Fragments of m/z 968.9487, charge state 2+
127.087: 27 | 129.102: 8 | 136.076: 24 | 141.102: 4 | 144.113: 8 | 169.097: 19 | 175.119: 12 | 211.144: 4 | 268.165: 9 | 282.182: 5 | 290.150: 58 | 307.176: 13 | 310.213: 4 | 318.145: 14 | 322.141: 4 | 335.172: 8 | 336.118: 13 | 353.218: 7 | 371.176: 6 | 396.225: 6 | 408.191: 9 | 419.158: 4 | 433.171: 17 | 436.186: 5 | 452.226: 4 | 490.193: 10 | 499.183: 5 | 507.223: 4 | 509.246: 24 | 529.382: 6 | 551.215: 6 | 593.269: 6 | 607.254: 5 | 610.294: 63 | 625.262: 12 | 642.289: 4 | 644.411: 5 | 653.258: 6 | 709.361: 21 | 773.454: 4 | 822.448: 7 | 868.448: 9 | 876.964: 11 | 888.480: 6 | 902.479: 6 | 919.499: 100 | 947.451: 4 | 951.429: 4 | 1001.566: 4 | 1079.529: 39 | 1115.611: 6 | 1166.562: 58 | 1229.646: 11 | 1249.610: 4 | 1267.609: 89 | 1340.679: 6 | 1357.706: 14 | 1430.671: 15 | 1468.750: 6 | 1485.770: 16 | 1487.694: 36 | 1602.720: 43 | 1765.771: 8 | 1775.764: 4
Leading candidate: [Carbamyl]-KYDGYTSC[Carbamidomethyl]PLVTGYNR
P(correct): 0.99
Mods: carbamylation on the N-terminus and carbamidomethylation on C8; Chemical formula: C84H125N23O28S; Theoretical neutral mass: 1935.8785 Da; Intensity explained: 69%; Bonds covered: 14 of 15; Protein's organism: Homo sapiens; Stretches of unproven order: Y14-N15
Fragment ions: Imm-Y 136.076, a1 144.113, y1 175.119, PL internal 211.144, a2 307.176, PLV internal 310.213, b2-NH3 318.145, GYT internal 322.141, b2 335.172, YDG internal 336.118, C[Carbamidomethyl]PL internal 371.176, b3-NH3 433.171, TGYN internal 436.186, y3 452.226, b4-NH3 490.193, YDGY internal 499.183, b4 507.223, y4 509.246, y5-NH3 593.269, y5 610.294, b5-NH3 653.258, y6 709.361, y7 822.448, y8-NH3 902.479, y8 919.499, y9 1079.529, y10 1166.562, y11 1267.609, y12 1430.671, y13 1487.694, y14 1602.720, y15 1765.771

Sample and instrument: The biological source of the sample is Homo sapiens. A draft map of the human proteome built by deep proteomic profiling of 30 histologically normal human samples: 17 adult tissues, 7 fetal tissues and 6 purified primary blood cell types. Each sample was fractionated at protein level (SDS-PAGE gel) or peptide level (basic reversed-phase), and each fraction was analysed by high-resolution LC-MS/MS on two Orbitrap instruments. Digestion enzyme: trypsin. Fragmentation technique: HCD.